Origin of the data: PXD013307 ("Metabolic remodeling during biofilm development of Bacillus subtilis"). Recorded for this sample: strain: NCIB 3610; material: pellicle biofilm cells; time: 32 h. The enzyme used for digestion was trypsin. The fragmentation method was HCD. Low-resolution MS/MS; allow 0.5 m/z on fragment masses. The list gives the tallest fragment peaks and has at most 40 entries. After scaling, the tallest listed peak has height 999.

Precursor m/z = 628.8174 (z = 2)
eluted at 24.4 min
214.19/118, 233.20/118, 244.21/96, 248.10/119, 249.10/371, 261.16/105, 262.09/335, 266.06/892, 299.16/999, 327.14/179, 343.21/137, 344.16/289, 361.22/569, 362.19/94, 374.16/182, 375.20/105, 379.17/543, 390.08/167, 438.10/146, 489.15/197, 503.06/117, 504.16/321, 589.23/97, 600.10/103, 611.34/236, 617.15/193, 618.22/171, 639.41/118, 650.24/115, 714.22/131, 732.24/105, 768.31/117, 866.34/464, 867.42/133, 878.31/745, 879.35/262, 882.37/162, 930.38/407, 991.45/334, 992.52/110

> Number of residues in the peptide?
Length: 10 residues.

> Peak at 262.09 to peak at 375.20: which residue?
The gap amounts to 113.11; the matching residue is leucine or isoleucine (L/I) at residue mass 113.08.

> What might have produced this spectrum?
HQIPYENIDK (99%)

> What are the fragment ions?
262.09 y2
375.20 y3
489.15 y4
618.22 y5
878.31 y7
991.45 y8
266.06 b2
379.17 b3
639.41 b5
768.31 b6
882.37 b7
248.10 b2-H2O
249.10 b2-NH3
361.22 b3-H2O
879.35 y7 iso1
992.52 y8 iso1

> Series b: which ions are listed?
b2, b3, b5, b6 and b7.

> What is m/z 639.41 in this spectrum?
The peak at m/z 639.41 is b5: the first 5 residues (HQIPY), charge 1+.